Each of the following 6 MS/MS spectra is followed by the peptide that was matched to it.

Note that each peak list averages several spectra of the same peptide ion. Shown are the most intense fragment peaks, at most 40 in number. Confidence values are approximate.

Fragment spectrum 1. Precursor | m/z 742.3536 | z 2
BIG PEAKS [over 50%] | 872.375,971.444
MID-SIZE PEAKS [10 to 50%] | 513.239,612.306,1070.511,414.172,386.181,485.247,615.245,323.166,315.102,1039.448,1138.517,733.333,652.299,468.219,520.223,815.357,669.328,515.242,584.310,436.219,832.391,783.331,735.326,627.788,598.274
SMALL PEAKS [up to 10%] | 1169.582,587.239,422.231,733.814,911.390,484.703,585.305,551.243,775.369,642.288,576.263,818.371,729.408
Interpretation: GPC[Carbamidomethyl]VVVGYTDGGFR
Probability: 99%
Bond coverage: 8 of 13
Explained peaks: 436.219 [y4], 551.243 [y5], 652.299 [y6], 815.357 [y7], 872.375 [y8], 971.444 [y9], 1070.511 [y10], 1169.582 [y11], 315.102 [b3], 414.172 [b4], 513.239 [b5], 612.306 [b6], 669.328 [b7], 832.391 [b8], 386.181 [a4], 485.247 [a5], 584.310 [a6], 733.333 [prec-H2O^2+], 733.814 [prec-NH3^2+], 585.305 [a6 iso1]

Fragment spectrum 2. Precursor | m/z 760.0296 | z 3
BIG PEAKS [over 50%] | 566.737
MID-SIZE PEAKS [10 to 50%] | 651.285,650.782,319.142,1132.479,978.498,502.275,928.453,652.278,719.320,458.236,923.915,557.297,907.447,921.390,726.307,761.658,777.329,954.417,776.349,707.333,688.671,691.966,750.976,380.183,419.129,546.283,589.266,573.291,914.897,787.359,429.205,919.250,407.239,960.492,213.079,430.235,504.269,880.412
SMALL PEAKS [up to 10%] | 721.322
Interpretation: GNFLAGFLSAPAPDGSGGC[Carbamidomethyl]PVMR
Probability: 90%
Bond coverage: 9 of 22
Explained peaks: 502.275 [y4], 719.320 [y6], 776.349 [y7], 1132.479 [y11], 566.737 [y11^2+], 650.782 [y13^2+], 923.915 [y19^2+], 319.142 [b3], 707.333 [b7], 907.447 [b9], 978.498 [b10], 721.322 [y15-NH3^2+], 777.329 [y16-H2O^2+], 914.897 [y19-H2O^2+], 960.492 [b10-H2O], 651.285 [y13^2+ iso1]

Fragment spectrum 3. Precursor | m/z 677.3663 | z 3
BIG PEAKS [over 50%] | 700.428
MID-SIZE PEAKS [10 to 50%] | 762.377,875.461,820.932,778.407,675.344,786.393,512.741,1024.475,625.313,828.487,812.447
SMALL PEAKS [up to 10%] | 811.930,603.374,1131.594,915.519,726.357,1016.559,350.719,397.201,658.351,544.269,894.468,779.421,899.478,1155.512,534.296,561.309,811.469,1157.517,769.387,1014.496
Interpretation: ELFPGIEIDTSQPPIVFK
Probability: 99%
Bond coverage: 10 of 17
Explained peaks: 603.374 [y5], 700.428 [y6], 350.719 [y6^2+], 828.487 [y7], 915.519 [y8], 1016.559 [y9], 1131.594 [y10], 820.932 [y15^2+], 894.468 [y16^2+], 544.269 [b5], 786.393 [b7], 899.478 [b8], 1014.496 [b9], 811.469 [y7-NH3], 811.930 [y15-H2O^2+], 397.201 [internal PGIE], 625.313 [internal PGIEID]

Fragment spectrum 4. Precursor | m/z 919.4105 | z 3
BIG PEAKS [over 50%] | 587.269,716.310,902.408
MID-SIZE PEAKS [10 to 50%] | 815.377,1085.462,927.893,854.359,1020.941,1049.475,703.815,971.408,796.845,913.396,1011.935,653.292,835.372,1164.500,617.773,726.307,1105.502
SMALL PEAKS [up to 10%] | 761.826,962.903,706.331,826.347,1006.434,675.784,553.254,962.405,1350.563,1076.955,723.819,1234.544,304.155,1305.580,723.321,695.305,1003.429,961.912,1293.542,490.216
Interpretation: GLDKEYEGNVEATGEDFSVEPADER
Probability: 99%
Bond coverage: 16 of 24
Explained peaks: 304.155 [y2], 490.216 [y4], 587.269 [y5], 716.310 [y6], 815.377 [y7], 902.408 [y8], 1049.475 [y9], 1164.500 [y10], 1293.542 [y11], 1350.563 [y12], 675.784 [y12^2+], 726.307 [y13^2+], 761.826 [y14^2+], 826.347 [y15^2+], 706.331 [b6], 835.372 [b7], 1006.434 [b9], 1105.502 [b10], 553.254 [b10^2+], 1234.544 [b11], 617.773 [b11^2+], 1305.580 [b12], 653.292 [b12^2+], 703.815 [b13^2+], 796.845 [b15^2+], 854.359 [b16^2+], 927.893 [b17^2+], 971.408 [b18^2+], 1020.941 [b19^2+], 1085.462 [b20^2+], 695.305 [b13-NH3^2+], 723.321 [b14-H2O^2+], 723.819 [b14-NH3^2+], 962.405 [b18-H2O^2+], 962.903 [b18-NH3^2+], 1011.935 [b19-H2O^2+], 1076.955 [b20-NH3^2+], 913.396 [prec-H2O^3+]

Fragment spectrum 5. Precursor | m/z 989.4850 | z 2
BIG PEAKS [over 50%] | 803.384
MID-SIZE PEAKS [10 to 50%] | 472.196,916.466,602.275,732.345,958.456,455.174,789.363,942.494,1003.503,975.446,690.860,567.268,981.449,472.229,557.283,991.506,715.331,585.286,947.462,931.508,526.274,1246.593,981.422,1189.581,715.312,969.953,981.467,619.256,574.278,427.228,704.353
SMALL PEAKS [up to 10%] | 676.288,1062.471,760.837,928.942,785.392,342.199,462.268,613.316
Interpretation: ENIDIFGWSIPEDLMAK
Probability: 98%
Bond coverage: 7 of 16
Explained peaks: 462.268 [y4], 803.384 [y7], 916.466 [y8], 1003.503 [y9], 1189.581 [y10], 1246.593 [y11], 472.196 [b4], 732.345 [b6], 789.363 [b7], 975.446 [b8], 1062.471 [b9], 455.174 [b4-NH3], 567.268 [b5-H2O], 715.312 [b6-NH3], 704.353 [a6], 342.199 [internal IDI]

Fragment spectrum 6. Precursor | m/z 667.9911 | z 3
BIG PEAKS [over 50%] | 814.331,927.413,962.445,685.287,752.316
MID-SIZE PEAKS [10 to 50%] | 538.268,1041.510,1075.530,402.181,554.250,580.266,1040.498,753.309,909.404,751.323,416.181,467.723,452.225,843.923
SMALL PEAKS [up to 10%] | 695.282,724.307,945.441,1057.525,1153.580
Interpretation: EHALEN[Deamidated]GPIILEMDTYR
Probability: 99%
Bond coverage: 8 of 16
Explained peaks: 554.250 [y4], 685.287 [y5], 814.331 [y6], 927.413 [y7], 1040.498 [y8], 1153.580 [y9], 580.266 [b5], 752.316 [b7], 962.445 [b9], 1075.530 [b10], 538.268 [b10^2+], 909.404 [y7-H2O], 416.181 [b8-H2O^2+], 1057.525 [b10-H2O], 753.309 [b7 iso1]

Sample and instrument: The sample was sourced from Zea mays. Peptides were fragmented with CID.